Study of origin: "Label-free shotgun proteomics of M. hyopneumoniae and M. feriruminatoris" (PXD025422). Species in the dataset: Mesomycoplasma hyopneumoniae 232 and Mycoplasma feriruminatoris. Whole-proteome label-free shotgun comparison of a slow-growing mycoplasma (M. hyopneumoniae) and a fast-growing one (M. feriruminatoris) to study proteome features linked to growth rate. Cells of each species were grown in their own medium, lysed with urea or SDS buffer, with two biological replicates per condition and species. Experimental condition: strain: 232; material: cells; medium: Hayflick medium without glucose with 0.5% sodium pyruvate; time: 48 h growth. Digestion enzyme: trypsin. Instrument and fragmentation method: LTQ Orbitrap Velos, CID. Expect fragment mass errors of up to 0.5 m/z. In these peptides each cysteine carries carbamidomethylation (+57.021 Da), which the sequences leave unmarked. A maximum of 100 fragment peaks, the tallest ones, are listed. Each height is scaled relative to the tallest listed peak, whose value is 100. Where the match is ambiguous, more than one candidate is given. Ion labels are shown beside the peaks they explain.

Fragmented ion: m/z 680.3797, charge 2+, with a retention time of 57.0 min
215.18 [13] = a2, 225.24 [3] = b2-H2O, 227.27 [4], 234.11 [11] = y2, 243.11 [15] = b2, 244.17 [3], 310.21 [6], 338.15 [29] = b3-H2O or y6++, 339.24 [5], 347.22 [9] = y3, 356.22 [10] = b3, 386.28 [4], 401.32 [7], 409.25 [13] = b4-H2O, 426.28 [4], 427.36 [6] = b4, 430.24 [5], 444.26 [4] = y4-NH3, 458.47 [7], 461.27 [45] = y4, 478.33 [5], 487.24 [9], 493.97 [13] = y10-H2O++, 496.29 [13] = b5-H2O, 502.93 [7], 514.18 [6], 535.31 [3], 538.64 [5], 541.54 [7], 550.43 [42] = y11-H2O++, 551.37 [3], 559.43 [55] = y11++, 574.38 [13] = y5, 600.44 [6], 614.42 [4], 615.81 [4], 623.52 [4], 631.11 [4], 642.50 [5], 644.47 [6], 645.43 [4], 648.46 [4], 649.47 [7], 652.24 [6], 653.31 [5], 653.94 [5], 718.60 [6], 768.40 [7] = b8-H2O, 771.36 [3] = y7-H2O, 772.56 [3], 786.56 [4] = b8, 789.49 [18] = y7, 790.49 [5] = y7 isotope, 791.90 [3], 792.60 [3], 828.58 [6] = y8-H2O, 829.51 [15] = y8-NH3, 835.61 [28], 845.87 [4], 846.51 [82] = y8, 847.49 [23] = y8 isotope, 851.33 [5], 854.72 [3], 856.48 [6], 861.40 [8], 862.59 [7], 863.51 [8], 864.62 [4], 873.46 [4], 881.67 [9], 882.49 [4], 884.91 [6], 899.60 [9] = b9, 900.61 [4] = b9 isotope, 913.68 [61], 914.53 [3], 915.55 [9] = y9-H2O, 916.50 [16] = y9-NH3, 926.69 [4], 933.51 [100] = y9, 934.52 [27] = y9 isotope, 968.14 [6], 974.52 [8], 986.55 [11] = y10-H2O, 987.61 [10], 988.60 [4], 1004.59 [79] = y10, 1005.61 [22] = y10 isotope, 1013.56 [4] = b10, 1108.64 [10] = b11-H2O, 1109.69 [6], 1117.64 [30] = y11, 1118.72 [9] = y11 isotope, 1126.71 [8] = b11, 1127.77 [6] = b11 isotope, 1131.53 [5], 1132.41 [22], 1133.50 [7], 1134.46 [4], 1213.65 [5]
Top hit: EIIASGNTINLSK
Probability correct: 0.99
Also possible: nothing close
Modifications: none
Error: +3.2 ppm
Bond coverage: 9 of 12
Precursor neutral mass: 1358.745 Da
Stretches of unproven order: E1-I2, N7-T8, S12-K13